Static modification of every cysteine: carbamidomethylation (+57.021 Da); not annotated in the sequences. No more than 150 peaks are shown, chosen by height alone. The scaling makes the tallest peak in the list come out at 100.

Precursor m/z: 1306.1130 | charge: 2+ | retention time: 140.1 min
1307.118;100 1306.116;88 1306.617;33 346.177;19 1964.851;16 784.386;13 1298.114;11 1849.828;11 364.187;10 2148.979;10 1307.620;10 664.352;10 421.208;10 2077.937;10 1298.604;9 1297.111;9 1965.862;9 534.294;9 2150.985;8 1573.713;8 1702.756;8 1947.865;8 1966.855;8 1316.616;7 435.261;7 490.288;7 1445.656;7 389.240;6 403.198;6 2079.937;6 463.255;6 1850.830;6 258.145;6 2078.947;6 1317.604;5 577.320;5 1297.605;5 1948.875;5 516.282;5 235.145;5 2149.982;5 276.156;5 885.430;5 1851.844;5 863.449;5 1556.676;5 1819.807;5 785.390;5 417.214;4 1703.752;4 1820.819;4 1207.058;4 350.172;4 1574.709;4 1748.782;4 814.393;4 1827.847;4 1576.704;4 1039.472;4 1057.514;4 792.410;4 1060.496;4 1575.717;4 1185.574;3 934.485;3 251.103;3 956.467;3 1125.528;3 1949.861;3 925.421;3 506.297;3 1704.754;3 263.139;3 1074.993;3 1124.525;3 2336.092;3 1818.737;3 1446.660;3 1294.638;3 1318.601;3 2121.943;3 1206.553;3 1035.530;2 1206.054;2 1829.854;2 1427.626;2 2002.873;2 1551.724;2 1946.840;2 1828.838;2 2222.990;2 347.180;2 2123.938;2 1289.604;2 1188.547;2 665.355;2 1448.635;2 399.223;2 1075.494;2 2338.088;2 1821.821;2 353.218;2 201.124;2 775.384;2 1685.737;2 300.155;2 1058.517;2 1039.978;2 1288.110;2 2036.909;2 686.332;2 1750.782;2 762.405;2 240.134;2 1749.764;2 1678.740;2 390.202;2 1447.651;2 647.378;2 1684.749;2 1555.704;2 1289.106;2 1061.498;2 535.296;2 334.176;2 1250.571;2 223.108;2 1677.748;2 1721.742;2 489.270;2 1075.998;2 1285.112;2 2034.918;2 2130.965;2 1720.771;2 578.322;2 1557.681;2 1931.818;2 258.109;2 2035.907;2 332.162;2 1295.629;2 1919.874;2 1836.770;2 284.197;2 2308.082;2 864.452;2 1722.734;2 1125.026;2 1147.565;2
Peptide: LSYVALDFEQEMQTAAQSSTLEK, carrying a sodium ion in place of a proton (+21.982 Da) at an undetermined site [0.90]
Fragment assignments:
  201.124 b2
  223.108 int. SY-CO
  235.145 int. YV-CO
  251.103 int. SY
  258.109 int. QE
  258.145 y2-H2O
  263.139 int. YV
  276.156 y2
  284.197 int. VAL
  300.155 int. ALD
  332.162 int. SYV-H2O
  334.176 int. YVA
  346.177 b3-H2O
  347.180 b3-H2O M+1
  350.172 int. SYV
  364.187 b3
  389.240 y3
  399.223 int. VALD
  421.208 int. SYVA
  435.261 a4
  463.255 b4
  490.288 y4
  506.297 a5
  516.282 b5-H2O
  534.294 b5
  535.296 b5 M+1
  577.320 y5
  578.322 y5 M+1
  647.378 b6
  664.352 y6
  665.355 y6 M+1
  762.405 b7
  775.384 y7-NH3
  792.410 y7
  863.449 y8
  864.452 y8 M+1
  925.421 y16 2+
  934.485 y9
  1035.530 y10
  1039.472 y18 2+
  1039.978 y18 2+ M+1
  1060.496 b9
  1061.498 b9 M+1
  1074.993 y19 2+
  1075.494 y19 2+ M+1
  1075.998 y19 2+ M+2
  1124.525 y20 2+
  1125.026 y20 2+ M+1
  1125.528 y20 2+ M+2
  1188.547 b10
  1206.054 y21 2+
  1206.553 y21 2+ M+1
  1207.058 y21 2+ M+2
  1294.638 y12
  1297.111 prec-H2O 2+
  1297.605 prec-H2O 2+ M+1
  1298.114 prec-H2O 2+ M+2
  1306.116 prec 2+
  1306.617 prec 2+ M+1
  1448.635 b12
  1551.724 y14
  1576.704 b13
  1677.748 b14
  1678.740 b14 M+1
  1684.749 y15-H2O
  1685.737 y15-NH3
  1702.756 y15
  1703.752 y15 M+1
  1704.754 y15 M+2
  1748.782 b15
  1819.807 b16
  1820.819 b16 M+1
  1821.821 b16 M+2
  1849.828 y16
  1850.830 y16 M+1
  1851.844 y16 M+2
  1919.874 a17
  1946.840 y17-H2O
  1947.865 b17
  1948.875 b17 M+1
  1964.851 y17
  1965.862 y17 M+1
  1966.855 y17 M+2
  2034.918 b18
  2035.907 b18 M+1
  2036.909 b18 M+2
  2077.937 y18
  2078.947 y18 M+1
  2079.937 y18 M+2
  2121.943 b19
  2130.965 y19-H2O
  2148.979 y19
  2149.982 y19 M+1
  2150.985 y19 M+2
  2222.990 b20
  2308.082 a21
  2336.092 b21

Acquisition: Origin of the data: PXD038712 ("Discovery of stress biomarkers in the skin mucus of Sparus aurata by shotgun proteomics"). The sample was prepared from Sparus aurata. Conditions of this sample: material: skin mucus; treatment: hypoxia. Protease used: trypsin. Mass spectrometer: Q Exactive.